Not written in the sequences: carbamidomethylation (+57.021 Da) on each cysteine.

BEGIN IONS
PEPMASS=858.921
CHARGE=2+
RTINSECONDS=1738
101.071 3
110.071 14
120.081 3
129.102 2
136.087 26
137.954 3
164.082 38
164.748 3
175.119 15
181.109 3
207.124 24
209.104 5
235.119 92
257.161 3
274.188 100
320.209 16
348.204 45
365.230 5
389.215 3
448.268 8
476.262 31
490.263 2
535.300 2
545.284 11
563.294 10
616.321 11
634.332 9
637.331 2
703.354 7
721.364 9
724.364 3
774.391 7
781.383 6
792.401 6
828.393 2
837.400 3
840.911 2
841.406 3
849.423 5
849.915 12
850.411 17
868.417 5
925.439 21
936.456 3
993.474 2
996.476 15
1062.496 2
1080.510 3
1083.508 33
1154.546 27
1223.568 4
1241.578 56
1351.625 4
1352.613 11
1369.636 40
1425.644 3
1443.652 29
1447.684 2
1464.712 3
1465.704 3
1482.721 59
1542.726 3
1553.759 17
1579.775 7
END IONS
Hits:
- (+26.02)-HALQSASAGSGSFTDVR (85%)
- something unlisted (15%)
Calculated mass: 1715.8227 Da
Matched intensity: 96%
Backbone bonds with an ion: 16 of 16
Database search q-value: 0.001
Protein: Fibronectin (Fn1, P11276)
Residues: 274-290
Order taken from the database: none
Assigned peaks:
101.07	immonium Q
110.07	immonium H
120.08	immonium F
136.09	a1
164.08	b1
175.12	y1
207.12	a2
235.12	b2
257.16	y2-17
274.19	y2
320.21	a3
348.20	b3
389.22	y3
448.27	a4
476.26	b4
490.26	y4
535.30	a5
545.28	b5-18
563.29	b5
616.32	b6-18
634.33	b6
637.33	y5
703.35	b7-18
721.36	b7
724.36	y6
774.39	b8-18
781.38	y7
792.40	b8
849.42	b9
849.92	precursor-18^2+
850.41	precursor-17^2+
868.42	y8
925.44	y9
936.46	b10
993.47	b11
996.48	y10
1062.50	b12-18
1080.51	b12
1083.51	y11
1154.55	y12
1223.57	y13-18
1241.58	y13
1351.63	y14-18
1352.61	y14-17
1369.64	y14
1425.64	b15-18
1443.65	b15
1464.71	y15-18
1465.70	y15-17
1482.72	y15
1542.73	b16
1553.76	y16

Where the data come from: The biological material was derived from Mus musculus. Protease: trypsin. These are HCD spectra.